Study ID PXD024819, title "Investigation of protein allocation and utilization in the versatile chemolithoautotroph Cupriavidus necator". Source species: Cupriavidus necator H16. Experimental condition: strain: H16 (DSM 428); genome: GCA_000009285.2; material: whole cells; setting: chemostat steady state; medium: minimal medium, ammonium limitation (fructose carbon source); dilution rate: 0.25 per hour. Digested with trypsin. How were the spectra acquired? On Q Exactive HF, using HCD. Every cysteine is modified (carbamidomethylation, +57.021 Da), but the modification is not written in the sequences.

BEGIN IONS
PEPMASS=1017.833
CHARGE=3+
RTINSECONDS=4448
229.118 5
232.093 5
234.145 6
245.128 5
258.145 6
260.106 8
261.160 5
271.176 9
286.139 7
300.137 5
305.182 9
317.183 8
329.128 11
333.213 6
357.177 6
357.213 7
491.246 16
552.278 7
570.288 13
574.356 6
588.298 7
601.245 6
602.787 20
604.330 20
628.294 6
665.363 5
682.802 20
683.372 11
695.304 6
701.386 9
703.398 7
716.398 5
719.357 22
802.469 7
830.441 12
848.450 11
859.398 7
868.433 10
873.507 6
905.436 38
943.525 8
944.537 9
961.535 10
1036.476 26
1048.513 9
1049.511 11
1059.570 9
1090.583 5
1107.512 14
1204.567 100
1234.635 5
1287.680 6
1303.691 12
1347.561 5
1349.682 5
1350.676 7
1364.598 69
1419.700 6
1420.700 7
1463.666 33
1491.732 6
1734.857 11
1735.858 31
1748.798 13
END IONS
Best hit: SSGIGSVLFIENVGN(+0.98)LVCPAMWDLGESAK
Match confidence: 0.95
Other contenders: none in contention
Molecular formula: C134H211N33O44S2
Calculated monoisotopic mass: 3050.4729 Da
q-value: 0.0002
Protein: Hydrogenase maturation factor HypB (hypB, P31902)
Residues: 214-242
Organism: Cupriavidus necator
Observed mass: 3050.477 Da
Order taken from the database: S1-G3, I4-V7, N12-V13, G14-L16, G25-E26, S27-K29
Labelled peaks: 305.182 y3, 491.246 y5, 604.330 y6, 719.357 y7, 905.436 y8, 1036.476 y9, 1107.512 y10, 1204.567 y11, 602.787 y11^2, 1364.598 y12, 682.802 y12^2, 1463.666 y13, 1748.798 y16, 232.093 b3, 588.298 b7, 701.386 b8, 848.450 b9, 961.535 b10, 1090.583 b11, 1303.691 b13, 1347.561 y12-17, 570.288 b7-18, 683.372 b8-18, 830.441 b9-18, 943.525 b10-18, 229.118 int. N(+0.98)L, 258.145 int. SGI, 260.106 int. VC, 261.160 int. LF, 286.139 int. GN(+0.98)L, 300.137 int. PAM, 329.128 int. CPA, 357.177 int. IEN, 357.213 int. IGSV, 601.245 int. PAMWD, 944.537 b10-18 isotope